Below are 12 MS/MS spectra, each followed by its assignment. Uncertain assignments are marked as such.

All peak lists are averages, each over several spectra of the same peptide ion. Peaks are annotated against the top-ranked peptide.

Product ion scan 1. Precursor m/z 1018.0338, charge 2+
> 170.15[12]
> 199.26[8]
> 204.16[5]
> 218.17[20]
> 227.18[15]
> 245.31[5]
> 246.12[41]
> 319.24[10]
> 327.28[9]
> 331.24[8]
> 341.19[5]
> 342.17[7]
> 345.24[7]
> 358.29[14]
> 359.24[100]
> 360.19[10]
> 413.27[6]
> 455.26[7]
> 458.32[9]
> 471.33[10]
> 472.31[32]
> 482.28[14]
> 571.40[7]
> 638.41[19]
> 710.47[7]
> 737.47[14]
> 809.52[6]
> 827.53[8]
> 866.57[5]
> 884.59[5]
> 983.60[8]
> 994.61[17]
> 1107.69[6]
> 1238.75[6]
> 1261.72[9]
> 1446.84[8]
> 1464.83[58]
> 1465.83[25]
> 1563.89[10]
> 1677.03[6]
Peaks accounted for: 204.16 (y2); 319.24 (y3); 482.28 (y4); 638.41 (y6); 737.47 (y7); 994.61 (y10); 1107.69 (y11); 1238.75 (y12); 1464.83 (y14); 1563.89 (y15); 1677.03 (y16); 246.12 (b2); 359.24 (b3); 472.31 (b4); 571.40 (b5); 1446.84 (y14-H2O); 341.19 (b3-H2O); 342.17 (b3-NH3); 455.26 (b4-NH3); 218.17 (a2); 331.24 (a3); 360.19 (b3 13C); 1465.83 (y14 13C)
Best hit: NMIIVPEMIGSIVGVYN[+0.9840]GK [almost certain, 99%]

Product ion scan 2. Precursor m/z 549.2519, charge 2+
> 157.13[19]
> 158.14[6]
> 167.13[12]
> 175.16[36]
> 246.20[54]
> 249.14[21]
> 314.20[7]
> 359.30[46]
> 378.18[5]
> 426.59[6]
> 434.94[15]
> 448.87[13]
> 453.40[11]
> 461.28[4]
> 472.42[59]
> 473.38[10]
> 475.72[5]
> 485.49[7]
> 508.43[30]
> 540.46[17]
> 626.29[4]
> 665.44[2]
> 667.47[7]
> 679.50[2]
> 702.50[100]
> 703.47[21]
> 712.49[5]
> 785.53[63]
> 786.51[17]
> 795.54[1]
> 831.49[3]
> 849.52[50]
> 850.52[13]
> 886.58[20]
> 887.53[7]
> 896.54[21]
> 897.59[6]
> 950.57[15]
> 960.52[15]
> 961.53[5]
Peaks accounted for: 175.16 (y1); 246.20 (y2); 359.30 (y3); 472.42 (y4); 702.50 (y6); 849.52 (y7); 950.57 (y8); 475.72 (y8^2+); 249.14 (b2); 626.29 (b5); 157.13 (y1-H2O); 831.49 (y7-H2O); 378.18 (b3-H2O); 540.46 (prec-H2O^2+); 473.38 (y4 13C); 703.47 (y6 13C); 850.52 (y7 13C)
Best hit: M[+15.9949]TM[+15.9949]DDLIAR [almost certain, 99%]

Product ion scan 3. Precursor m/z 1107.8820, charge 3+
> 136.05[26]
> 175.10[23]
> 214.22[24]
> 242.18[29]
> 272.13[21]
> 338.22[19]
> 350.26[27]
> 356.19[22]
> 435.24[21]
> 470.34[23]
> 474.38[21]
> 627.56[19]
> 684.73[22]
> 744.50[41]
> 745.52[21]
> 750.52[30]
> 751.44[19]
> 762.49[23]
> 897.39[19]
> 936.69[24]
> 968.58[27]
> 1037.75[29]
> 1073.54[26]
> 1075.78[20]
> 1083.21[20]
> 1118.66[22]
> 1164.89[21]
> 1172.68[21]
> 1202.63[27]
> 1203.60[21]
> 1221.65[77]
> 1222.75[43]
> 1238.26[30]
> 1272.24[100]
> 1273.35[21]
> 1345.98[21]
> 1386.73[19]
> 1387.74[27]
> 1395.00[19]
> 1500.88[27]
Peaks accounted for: 175.10 (y1); 474.38 (y4); 750.52 (y6); 936.69 (y8); 1073.54 (y9); 1202.63 (y10); 1386.73 (y12); 1037.75 (y19^2+); 897.39 (y24^3+); 242.18 (b2); 968.58 (b17^2+); 338.22 (b3-NH3); 762.49 (b6-H2O); 1118.66 (b9-NH3); 1500.88 (b27-H2O^2+); 214.22 (a2); 136.05 (imm(Y)); 751.44 (y6 13C); 1203.60 (y10 13C)
Best hit: QLIYN[+0.9840]FPEELFADAGILAIEHADFEGIER [about even, 50%]; Q[+0.9840]LIYNFPEELFADAGILAIEHADFEGIER [about even, 40%]

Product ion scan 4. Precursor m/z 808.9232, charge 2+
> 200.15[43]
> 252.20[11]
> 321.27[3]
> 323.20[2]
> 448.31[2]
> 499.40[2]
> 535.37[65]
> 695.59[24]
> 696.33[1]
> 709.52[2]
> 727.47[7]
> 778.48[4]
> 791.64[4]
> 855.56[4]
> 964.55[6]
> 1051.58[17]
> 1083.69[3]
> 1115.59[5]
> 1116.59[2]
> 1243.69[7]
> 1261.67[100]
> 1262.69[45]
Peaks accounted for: 535.37 (y5); 778.48 (y8); 964.55 (y10); 1051.58 (y11); 1261.67 (y13); 695.59 (y14^2+); 323.20 (y3-H2O); 1243.69 (y13-H2O); 200.15 (a2); 1262.69 (y13 13C)
Best hit: NLKPISEGGGEPPHGK [highly likely, 90%]

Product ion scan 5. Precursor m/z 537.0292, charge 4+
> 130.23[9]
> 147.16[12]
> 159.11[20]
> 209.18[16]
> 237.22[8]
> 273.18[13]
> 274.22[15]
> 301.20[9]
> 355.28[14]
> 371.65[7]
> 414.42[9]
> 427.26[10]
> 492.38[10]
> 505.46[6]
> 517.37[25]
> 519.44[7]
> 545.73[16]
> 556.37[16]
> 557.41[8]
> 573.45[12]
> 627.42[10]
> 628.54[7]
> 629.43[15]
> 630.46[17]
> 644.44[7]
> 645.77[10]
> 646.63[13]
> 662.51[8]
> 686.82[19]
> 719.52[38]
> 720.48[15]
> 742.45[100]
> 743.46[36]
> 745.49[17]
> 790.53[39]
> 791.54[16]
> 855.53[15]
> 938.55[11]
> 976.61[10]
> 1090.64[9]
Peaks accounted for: 147.16 (y1); 355.28 (y3); 492.38 (y4); 662.51 (y6); 719.52 (y7); 790.53 (y8); 976.61 (y9); 1090.64 (y10); 545.73 (y10^2+); 645.77 (y12^2+); 556.37 (b5); 627.42 (b6); 371.65 (b7^2+); 855.53 (b8); 130.23 (y1-NH3); 644.44 (y6-H2O); 938.55 (b9-H2O); 519.44 (b10-H2O^2+); 742.45 (b7 or b14^2+); 159.11 (imm(W)); 720.48 (y7 13C); 791.54 (y8 13C)
Best hit: LNRGDADITVNWAGGLHHAK [almost certain, 99%]

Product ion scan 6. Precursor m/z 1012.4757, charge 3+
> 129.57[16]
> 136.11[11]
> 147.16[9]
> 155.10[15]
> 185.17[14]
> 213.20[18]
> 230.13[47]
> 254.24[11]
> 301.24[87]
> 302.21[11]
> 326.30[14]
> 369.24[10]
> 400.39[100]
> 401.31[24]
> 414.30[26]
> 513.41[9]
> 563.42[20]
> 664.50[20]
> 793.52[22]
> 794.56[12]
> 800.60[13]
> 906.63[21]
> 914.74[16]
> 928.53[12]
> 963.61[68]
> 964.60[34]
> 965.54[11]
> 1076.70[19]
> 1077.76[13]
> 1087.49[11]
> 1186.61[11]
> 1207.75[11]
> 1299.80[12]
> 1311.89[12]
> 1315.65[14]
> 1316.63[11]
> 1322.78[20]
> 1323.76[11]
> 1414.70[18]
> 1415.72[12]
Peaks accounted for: 147.16 (y1); 400.39 (y4); 563.42 (y5); 664.50 (y6); 793.52 (y7); 906.63 (y8); 963.61 (y9); 1076.70 (y10); 1207.75 (y11); 1322.78 (y12); 1311.89 (y23^2+); 230.13 (b2); 301.24 (b3); 414.30 (b4); 513.41 (b5); 1186.61 (b21^2+); 213.20 (b2-NH3); 136.11 (imm(Y)); 401.31 (y4 13C); 794.56 (y7 13C); 964.60 (y9 13C); 1077.76 (y10 13C); 1323.76 (y12 13C)
Best hit: N[+0.9840]NAIVC[+57.0215]NIGHFDN[+0.9840]EIDMLGLETYPGVK [less likely, 30%]; N[+0.9840]NAIVC[+57.0215]N[+0.9840]IGHFDNEIDMLGLETYPGVK [less likely, 30%]; NN[+0.9840]AIVC[+57.0215]NIGHFDN[+0.9840]EIDMLGLETYPGVK [less likely, 15%]; NN[+0.9840]AIVC[+57.0215]N[+0.9840]IGHFDNEIDMLGLETYPGVK [less likely, 15%]

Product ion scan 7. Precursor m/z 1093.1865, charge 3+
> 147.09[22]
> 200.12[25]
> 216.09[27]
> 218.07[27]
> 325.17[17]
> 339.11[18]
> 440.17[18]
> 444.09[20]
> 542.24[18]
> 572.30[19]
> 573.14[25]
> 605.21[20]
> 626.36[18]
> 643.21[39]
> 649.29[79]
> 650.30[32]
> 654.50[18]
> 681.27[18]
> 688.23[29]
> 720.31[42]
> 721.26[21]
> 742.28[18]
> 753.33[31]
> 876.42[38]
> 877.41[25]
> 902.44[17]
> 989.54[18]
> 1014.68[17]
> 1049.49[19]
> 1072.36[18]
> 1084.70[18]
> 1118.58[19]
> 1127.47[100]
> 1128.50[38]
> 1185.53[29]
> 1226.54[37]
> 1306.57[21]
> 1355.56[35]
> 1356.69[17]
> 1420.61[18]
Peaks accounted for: 147.09 (y1); 218.07 (y2); 902.44 (y8); 1049.49 (y9); 1306.57 (y11); 1072.36 (b10); 1185.53 (b11); 200.12 (y2-H2O); 573.14 (b5 or y5); 688.23 (b6 or y6)
Best hit: M[+15.9949]LQSPDGDVIITN[+0.9840]DGATILEQM[+15.9949]DVDNQIAK [about even, 55%]; M[+15.9949]LQSPDGDVIITNDGATILEQ[+0.9840]M[+15.9949]DVDNQIAK [less likely, 30%]

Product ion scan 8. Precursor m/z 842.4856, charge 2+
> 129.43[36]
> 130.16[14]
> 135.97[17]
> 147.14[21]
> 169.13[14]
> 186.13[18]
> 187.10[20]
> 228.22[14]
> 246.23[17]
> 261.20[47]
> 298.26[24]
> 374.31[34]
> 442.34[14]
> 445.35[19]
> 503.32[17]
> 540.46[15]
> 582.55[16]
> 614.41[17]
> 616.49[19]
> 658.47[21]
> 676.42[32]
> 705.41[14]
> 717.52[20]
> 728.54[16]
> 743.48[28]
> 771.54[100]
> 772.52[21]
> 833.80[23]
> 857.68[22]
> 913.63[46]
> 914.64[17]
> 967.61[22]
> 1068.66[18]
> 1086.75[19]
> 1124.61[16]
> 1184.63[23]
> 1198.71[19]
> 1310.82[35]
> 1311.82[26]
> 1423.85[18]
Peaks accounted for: 147.14 (y1); 261.20 (y3); 374.31 (y4); 503.32 (y5); 616.49 (y6); 717.52 (y7); 913.63 (y9); 228.22 (b2); 658.47 (b6); 771.54 (b7); 967.61 (b9); 1068.66 (b10); 1310.82 (b12); 1423.85 (b13); 130.16 (y1-NH3); 186.13 (y2-H2O); 187.10 (y2-NH3); 676.42 (y13-H2O^2+); 298.26 (b3-NH3); 743.48 (a7); 833.80 (prec-H2O^2+); 772.52 (b7 13C); 914.64 (y9 13C); 1311.82 (b12 13C)
Best hit: RASETLIPVTLELGGK [almost certain, 99%]

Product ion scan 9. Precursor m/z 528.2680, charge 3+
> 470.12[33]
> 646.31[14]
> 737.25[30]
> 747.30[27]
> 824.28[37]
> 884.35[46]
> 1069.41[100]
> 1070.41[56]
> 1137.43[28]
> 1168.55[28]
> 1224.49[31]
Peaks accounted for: 1069.41 (y9); 1168.55 (y10); 1070.41 (y9 13C)
Best hit: LSDVVSVHQC[+57.0215]PDVK [about even, 60%]

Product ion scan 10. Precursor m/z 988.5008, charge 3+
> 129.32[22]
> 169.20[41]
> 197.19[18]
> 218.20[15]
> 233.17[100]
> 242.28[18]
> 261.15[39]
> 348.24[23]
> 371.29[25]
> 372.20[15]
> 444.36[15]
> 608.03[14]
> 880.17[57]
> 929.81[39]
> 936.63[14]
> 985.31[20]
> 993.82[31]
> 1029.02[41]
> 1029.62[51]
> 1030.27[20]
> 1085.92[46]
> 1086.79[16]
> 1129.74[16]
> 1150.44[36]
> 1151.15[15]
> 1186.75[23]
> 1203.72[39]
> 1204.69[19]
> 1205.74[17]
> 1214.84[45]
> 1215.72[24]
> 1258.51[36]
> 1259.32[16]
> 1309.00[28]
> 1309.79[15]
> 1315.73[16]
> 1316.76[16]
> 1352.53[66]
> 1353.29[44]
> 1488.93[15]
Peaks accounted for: 218.20 (y2); 444.36 (y4); 608.03 (y11^2+); 880.17 (y17^2+); 929.81 (y18^2+); 993.82 (y19^2+); 1029.02 (y20^2+); 1085.92 (y21^2+); 1150.44 (y22^2+); 1258.51 (y24^2+); 1309.00 (y25^2+); 1352.53 (y26^2+); 261.15 (b2); 348.24 (b3); 129.32 (y1-H2O); 233.17 (a2); 1214.84 (y11 or y23^2+)
Best hit: M[+15.9949]ISTSEEIAQVGTISAN[+0.9840]GEREIGELIAK [almost certain, 99%]

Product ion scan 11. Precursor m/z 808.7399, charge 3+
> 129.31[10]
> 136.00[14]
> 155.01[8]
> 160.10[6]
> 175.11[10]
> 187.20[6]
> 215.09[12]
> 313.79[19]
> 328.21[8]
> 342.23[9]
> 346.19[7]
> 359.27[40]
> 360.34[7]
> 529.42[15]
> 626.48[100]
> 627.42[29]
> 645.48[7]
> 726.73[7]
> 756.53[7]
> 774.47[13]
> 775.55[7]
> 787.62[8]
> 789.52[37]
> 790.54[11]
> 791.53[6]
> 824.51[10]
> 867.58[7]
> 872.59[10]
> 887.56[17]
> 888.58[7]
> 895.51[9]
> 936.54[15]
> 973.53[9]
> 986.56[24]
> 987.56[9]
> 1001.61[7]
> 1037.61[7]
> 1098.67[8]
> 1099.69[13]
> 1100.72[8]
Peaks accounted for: 175.11 (y1); 359.27 (y3); 529.42 (y5); 626.48 (y6); 313.79 (y6^2+); 789.52 (y7); 936.54 (y8); 1037.61 (y9); 346.19 (b3); 774.47 (b6); 887.56 (b7); 986.56 (b8); 1099.69 (b9); 342.23 (y3-NH3); 215.09 (b2-H2O); 328.21 (b3-H2O); 756.53 (b6-H2O); 360.34 (y3 13C); 627.42 (y6 13C); 775.55 (b6 13C); 790.54 (y7 13C); 888.58 (b7 13C); 987.56 (b8 13C); 1100.72 (b9 13C)
Best hit: MTLYQHIVLSGGSTM[+15.9949]YPGLPSR [almost certain, 99%]

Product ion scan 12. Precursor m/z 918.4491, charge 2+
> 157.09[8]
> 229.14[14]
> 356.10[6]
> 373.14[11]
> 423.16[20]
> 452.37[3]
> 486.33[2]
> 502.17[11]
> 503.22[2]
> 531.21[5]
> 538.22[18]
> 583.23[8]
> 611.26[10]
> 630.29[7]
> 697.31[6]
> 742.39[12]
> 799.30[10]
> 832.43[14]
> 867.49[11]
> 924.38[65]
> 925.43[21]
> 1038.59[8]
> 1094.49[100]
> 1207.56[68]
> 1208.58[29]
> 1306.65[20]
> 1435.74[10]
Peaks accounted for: 423.16 (y3); 538.22 (y4); 867.49 (y7); 924.38 (y8); 1094.49 (y10); 1207.56 (y11); 1306.65 (y12); 1435.74 (y13); 832.43 (y15^2+); 742.39 (b7); 799.30 (b8); 611.26 (b6-H2O); 373.14 (a4); 502.17 (a5); 925.43 (y8 13C); 1208.58 (y11 13C)
Best hit: N[+0.9840]GVEEVLGLGELSDFEK [almost certain, 99%]

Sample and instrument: Sample species: Zea mays. Fragmentation mode: HCD. The fragment scans are low resolution (about ±0.5 m/z).